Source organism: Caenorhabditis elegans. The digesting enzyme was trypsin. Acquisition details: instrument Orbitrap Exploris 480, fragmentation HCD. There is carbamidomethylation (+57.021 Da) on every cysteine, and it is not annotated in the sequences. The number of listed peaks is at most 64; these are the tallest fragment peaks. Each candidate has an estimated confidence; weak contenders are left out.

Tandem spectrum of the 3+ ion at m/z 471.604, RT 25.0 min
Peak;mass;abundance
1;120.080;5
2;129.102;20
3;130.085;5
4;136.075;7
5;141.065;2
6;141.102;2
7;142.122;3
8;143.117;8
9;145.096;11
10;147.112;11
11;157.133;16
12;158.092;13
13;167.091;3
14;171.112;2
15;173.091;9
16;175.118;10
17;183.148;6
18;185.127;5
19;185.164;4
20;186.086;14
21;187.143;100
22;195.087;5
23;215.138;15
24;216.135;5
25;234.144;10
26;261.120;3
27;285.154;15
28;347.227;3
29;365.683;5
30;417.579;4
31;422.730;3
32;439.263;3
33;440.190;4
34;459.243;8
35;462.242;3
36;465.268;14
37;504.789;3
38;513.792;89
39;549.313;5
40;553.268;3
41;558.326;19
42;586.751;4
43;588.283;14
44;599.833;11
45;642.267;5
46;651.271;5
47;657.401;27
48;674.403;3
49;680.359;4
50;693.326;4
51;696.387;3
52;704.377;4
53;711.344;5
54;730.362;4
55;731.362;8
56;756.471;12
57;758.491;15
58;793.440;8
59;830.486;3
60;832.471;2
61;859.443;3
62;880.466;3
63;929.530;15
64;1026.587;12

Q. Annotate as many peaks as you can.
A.
  129.102 y1-H2O
  130.085 y1-NH3
  145.096 internal TA-CO
  147.112 y1
  173.091 internal TA
  187.143 a2
  215.138 b2
  216.135 y2-H2O
  234.144 y2
  347.227 y3
  465.268 y8++
  504.789 y9-H2O++
  513.792 y9++
  549.313 y10++
  599.833 y11++
  680.359 internal PPKDEI
  696.387 internal PKDEII
  704.377 y6
  832.471 y7
  929.530 y8
  1026.587 y9

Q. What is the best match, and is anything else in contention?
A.
1. TITAPPKDEIISK 99%

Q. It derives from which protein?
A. Probable UDP-N-acetylglucosamine pyrophosphorylase (C36A4.4, Q18493), residues 2 to 14.

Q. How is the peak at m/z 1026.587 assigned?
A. m/z 1026.587 is identified as y9, representing the last 9 residues (PPKDEIISK), charge 1+.

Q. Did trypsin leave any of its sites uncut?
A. Cleavage did not occur after K7; the total is 1.

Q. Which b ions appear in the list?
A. b2.